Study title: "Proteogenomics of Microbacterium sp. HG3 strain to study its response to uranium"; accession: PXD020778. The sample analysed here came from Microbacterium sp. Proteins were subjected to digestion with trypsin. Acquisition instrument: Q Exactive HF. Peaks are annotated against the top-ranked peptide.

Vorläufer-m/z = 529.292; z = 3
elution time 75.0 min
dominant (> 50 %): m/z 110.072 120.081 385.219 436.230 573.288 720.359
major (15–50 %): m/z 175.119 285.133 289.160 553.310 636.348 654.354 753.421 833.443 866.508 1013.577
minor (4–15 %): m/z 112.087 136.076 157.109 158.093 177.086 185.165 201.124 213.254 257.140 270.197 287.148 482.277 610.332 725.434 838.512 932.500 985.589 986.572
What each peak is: y1 +R 175.119 | y3 +GG 289.160 | y4 +F 436.230 | y5 +H 573.288 | y5^2 287.148 | y6 +F 720.359 | y7 +L 833.443 | y8 +V 932.500 | b2 +RL 270.197 | b3 +D 385.219 | b4 +P 482.277 | b5 +A 553.310 | b6 +T 654.354 | b7 +V 753.421 | b8 +L 866.508 | b9 +F 1013.577 | y1-H2O 157.109 | y1-NH3 158.093 | b6-H2O 636.348 | a7 725.434 | a8 838.512 | internal TV 201.124 | internal FH-CO 257.140 | internal FH 285.133 | imm. H 110.072 | imm. R-NH3 112.087 | imm. F 120.081
Rank 1: RLDPATVLFHFGGR (0.99)
Modifications: none | Molecular formula: C73H112N22O18 | Calculated mass: 1584.8525 Da | Explained intensity: 95% | Backbone bonds with an ion: 11 of 13